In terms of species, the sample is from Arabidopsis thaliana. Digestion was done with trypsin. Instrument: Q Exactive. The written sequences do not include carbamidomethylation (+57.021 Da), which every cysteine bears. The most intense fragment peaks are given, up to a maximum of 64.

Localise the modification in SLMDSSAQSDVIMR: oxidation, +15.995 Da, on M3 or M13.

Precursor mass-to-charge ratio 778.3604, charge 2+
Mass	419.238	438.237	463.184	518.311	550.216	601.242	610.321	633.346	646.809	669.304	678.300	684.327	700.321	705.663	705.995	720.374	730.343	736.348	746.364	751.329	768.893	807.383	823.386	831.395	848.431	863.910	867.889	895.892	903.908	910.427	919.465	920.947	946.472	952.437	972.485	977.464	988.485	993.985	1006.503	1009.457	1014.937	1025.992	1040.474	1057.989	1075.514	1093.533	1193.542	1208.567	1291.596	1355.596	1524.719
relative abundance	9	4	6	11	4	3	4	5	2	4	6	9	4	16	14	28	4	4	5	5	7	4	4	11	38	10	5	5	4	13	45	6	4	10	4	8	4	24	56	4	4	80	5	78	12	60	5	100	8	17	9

Take y9 at 1006.503, y10 at 1093.533 and y11 at 1208.567: this evidence fits M3 and not M13. The peptide is SLM[Oxidation]DSSAQSDVIMR; the site is M3.

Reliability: 99%
Matched peaks:
y3 419.238
y4 518.311
y5 633.346
y6 720.374
y7 848.431
y8 919.465
y9 1006.503
y10 1093.533
y11 1208.567
y12 1355.596
y12^2 678.300
b4 463.184
b5 550.216
y7-NH3 831.395
y9-H2O 988.485
y10-H2O 1075.514
y12-CH4SO 1291.596
y12-H2O^2 669.304
p-CH4SO^2 746.364